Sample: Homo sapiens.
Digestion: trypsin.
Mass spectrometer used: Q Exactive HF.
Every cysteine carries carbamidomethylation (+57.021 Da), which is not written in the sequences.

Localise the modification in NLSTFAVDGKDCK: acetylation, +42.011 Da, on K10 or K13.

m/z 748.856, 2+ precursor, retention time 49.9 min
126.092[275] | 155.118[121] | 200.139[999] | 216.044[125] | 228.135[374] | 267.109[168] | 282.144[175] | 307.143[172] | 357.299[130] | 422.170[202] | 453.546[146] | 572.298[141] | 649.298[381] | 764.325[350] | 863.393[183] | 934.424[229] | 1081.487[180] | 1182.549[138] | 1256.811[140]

The fragment evidence, y2 at 307.143 and y3 at 422.170, agrees with K10 but not with K13. The modification lies on K10, hence NLSTFAVDGK[Acetyl]DCK.

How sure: 0.99
Peak identities: {"imm(K(ac)-NH3)": 126.092, "a2": 200.139, "b2": 228.135, "y2": 307.143, "y3": 422.170, "y5": 649.298, "y6": 764.325, "y7": 863.393, "y8": 934.424, "y9": 1081.487, "y10": 1182.549}